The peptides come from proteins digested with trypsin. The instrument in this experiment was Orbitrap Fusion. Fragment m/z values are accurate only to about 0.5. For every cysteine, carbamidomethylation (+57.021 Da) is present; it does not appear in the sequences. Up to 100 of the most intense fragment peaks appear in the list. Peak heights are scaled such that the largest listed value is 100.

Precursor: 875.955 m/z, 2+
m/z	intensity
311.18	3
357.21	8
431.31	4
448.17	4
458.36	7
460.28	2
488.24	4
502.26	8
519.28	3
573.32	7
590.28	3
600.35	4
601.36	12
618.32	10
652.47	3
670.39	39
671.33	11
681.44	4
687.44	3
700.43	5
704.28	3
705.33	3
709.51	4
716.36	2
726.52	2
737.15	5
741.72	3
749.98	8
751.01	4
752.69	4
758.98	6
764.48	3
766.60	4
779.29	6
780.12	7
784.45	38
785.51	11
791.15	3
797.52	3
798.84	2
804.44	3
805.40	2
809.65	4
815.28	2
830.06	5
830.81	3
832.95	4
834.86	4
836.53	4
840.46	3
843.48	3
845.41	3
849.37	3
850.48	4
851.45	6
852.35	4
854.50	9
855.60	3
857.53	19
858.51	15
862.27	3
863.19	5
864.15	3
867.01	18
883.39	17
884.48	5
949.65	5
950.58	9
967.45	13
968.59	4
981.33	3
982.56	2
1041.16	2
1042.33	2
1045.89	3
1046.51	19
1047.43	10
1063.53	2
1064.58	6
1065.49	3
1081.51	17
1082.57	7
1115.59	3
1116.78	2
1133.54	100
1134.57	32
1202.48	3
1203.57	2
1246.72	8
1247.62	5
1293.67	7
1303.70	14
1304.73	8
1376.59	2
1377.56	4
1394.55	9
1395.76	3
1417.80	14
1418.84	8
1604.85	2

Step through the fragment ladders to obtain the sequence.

With m/z 875.955 and charge 2+, the precursor has a neutral mass of 1749.895 Da.

y series, C-terminal end first, starting from the mass of water plus a proton (19.018):
y? 357.21: +338.19 = an unresolved gap
y? 458.36: +101.15 = T
y? 573.32: +114.96 = D
y? 670.39: +97.07 = P
y? 784.45: +114.06 = N
y? 883.39: +98.94 = V
y? 1046.51: +163.12 = Y
y? 1133.54: +87.03 = S
y? 1246.72: +113.18 = L/I
y? 1303.70: +56.98 = G
y? 1417.80: +114.10 = N
From the last y ion up to MH+: 333.10 = a mass that would fit F + W, or M(+15.99) + W

b ions: N-terminus first, starting mass one proton (1.007):
b? 448.17: +447.16 = an unresolved gap
b? 618.32: +170.15 = a mass that would fit A + V, or G + L/I
b? 967.45: +349.13 = a mass that would fit W + Y
b? 1081.51: +114.06 = N
b? 1293.67: +212.16 = a mass that would fit D + P, or L/I + V
b? 1394.55: +100.88 = T
b? 1604.85: +210.30 = a mass that would fit L/I + P
From: last b ion; to: whole peptide (MH+ - H2O); difference: 128.04 = K/Q

Sequence with mass gaps: {333.10}NGLSYVNPDT{210.30}(K/Q). I and L are not distinguished.

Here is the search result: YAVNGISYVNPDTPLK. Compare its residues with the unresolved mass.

Gap 333.10 -> YAV (333.169)
Gap 210.30 -> PL (210.137)
Whole peptide: calculated 1749.894 Da, measured 1749.895.

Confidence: 0.99
Fragment assignments: 357.21: y3; 431.31: b4-NH3; 448.17: b4; 458.36: y4; 488.24: b5-NH3; 573.32: y5; 590.28: a6; 600.35: b6-H2O; 601.36: b6-NH3; 618.32: b6; 670.39: y6; 671.33: y6 M+1; 749.98: y14-H2O++; 784.45: y7; 785.51: y7 M+1; 850.48: b8-H2O; 851.45: b8-NH3; 852.35: b8-NH3 M+1; 867.01: precursor-H2O++; 883.39: y8; 884.48: y8 M+1; 950.58: b9-NH3; 967.45: b9; 968.59: b9 M+1; 1046.51: y9; 1047.43: y9 M+1; 1063.53: b10-H2O; 1081.51: b10; 1082.57: b10 M+1; 1115.59: y10-H2O; 1116.78: y10-H2O M+1; 1133.54: y10; 1134.57: y10 M+1; 1246.72: y11; 1247.62: y11 M+1; 1293.67: b12; 1303.70: y12; 1304.73: y12 M+1; 1376.59: b13-H2O; 1377.56: b13-NH3; 1394.55: b13; 1417.80: y13; 1418.84: y13 M+1; 1604.85: b15